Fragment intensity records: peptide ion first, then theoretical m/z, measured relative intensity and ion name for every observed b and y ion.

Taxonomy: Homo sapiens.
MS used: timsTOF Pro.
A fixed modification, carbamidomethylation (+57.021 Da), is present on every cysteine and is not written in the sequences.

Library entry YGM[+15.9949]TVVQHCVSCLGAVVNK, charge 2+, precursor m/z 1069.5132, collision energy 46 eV
360.224 100 y3
459.293 88 y4
587.351 59 y6
667.312 17 b6
860.466 33 y8

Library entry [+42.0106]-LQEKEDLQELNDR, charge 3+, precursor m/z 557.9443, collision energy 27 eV
290.146 28 y2
393.187 80 b6^2
404.189 62 y3
517.273 59 y4
541.298 45 b4
566.267 55 y9^2
646.315 100 y5
774.374 45 y6
785.368 16 b6
887.458 17 y7
898.452 24 b7
1002.485 32 y8
1026.510 34 b8
1131.528 50 y9

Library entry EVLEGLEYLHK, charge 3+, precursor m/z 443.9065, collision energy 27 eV
284.172 37 y2
397.256 34 y3
430.237 38 y7^2
560.319 46 y4
689.362 30 y5
770.393 36 b7
802.446 100 y6
859.467 32 y7
988.510 28 y8

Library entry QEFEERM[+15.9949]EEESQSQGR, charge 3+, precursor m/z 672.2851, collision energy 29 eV
232.140 58 y2
331.664 58 y6^2
360.199 38 y3
405.177 43 b3
447.231 77 y4
460.707 70 y8^2
575.290 100 y5
598.746 61 y10^2
612.745 82 b9^2
662.322 99 y6
663.262 62 b5
741.318 97 y12^2
791.364 27 y7
805.839 68 y13^2
879.373 94 y14^2
920.407 32 y8
920.868 76 b15^2
943.895 96 y15^2
966.399 14 b7

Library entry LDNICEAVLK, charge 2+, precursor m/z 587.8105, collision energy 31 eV
229.118 45 b2
260.197 40 y2
343.161 49 b3
359.265 19 y3
430.302 55 y4
456.245 64 b4
559.345 67 y5
616.276 41 b5
719.376 100 y6
816.356 41 b7
832.460 36 y7
915.424 34 b8
946.503 32 y8
1061.530 34 y9

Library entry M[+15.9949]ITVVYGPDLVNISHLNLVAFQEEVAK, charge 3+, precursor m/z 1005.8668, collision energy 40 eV
261.127 34 b2
317.218 41 y3
362.174 92 b3
446.261 32 y4
461.237 29 y8^2
461.243 63 b4
560.311 100 b5
575.304 5 y5
703.362 16 y6
723.375 32 b6
749.407 24 y13^2
780.396 46 b7
884.969 32 b16^2
921.468 16 y8
941.990 61 b17^2
956.020 32 y17^2
998.532 29 b18^2
1012.562 15 y18^2
1020.536 18 y9
1105.560 11 b10
1118.602 21 y20^2
1147.113 15 y21^2
1228.645 80 y22^2
1247.663 19 y11
1278.179 23 y23^2
1327.713 10 y24^2
1378.237 38 y25^2
1431.755 5 b13

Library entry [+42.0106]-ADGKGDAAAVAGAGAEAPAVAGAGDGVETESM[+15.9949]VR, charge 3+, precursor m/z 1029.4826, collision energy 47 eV
286.103 24 b3
485.235 54 b11^2
512.242 32 y9^2
513.746 68 b12^2
549.265 76 b13^2
586.247 31 b6
613.294 59 b15^2
657.284 31 b7
677.815 45 b16^2
697.814 48 y14^2
713.334 40 b17^2
728.321 46 b8
738.345 39 y6
799.358 49 b9
831.394 71 y17^2
846.913 17 b20^2
867.388 28 y7
898.427 18 b10
969.464 28 b11
1023.478 55 y9
1095.011 40 y24^2
1097.522 17 b13
1195.526 17 y11
1266.563 30 y12
1323.584 10 y13
1354.623 8 b16
1394.622 26 y14
1425.661 100 b17
1661.780 41 y17

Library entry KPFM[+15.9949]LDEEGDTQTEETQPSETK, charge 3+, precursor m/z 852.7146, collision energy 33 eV
248.160 29 y2
377.203 18 y3
395.701 64 y7^2
464.235 45 y4
503.731 27 b8^2
520.259 21 b4
524.743 30 y9^2
561.288 100 y5
575.267 31 y10^2
589.755 33 b10^2
633.343 58 b5
639.296 41 y11^2
640.279 29 b11^2
689.346 64 y6
689.820 14 y12^2
704.308 43 b12^2
748.370 15 b6
754.832 47 b13^2
775.844 13 y14^2
790.394 51 y7
819.354 39 b14^2
877.412 23 b7
883.875 18 b15^2
904.887 15 y16^2
919.437 35 y8
934.399 32 b16^2
998.428 38 b17^2
1006.455 11 b8
1046.954 22 b18^2
1048.479 54 y9
1063.476 10 b9
1090.470 43 b19^2
1149.527 12 y10
1154.992 17 b20^2
1178.503 29 b10
1205.516 24 b21^2
1277.586 18 y11
1279.551 11 b11
1378.633 12 y12
1407.610 19 b12
1637.700 5 b14

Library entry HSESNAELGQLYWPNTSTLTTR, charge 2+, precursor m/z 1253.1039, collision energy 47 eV
276.167 42 y2
591.346 75 y5
678.378 100 y6
868.380 88 b8
990.521 87 y9
1166.544 21 b11
1176.601 63 y10
1339.664 62 y11

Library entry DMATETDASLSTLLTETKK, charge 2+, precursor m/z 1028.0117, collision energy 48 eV
247.075 85 b2
318.112 81 b3
376.255 100 y3
419.159 45 b4
606.346 76 y5
719.430 72 y6
764.277 51 b7
1020.594 67 y9
1133.678 15 y10
1220.710 27 y11

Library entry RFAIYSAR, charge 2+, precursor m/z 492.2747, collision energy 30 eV
246.156 82 y2
333.188 64 y3
375.214 35 b3
488.298 100 b4
496.251 46 y4
609.336 52 y5
651.361 35 b5
680.373 38 y6
738.393 54 b6
809.430 56 b7
827.441 53 y7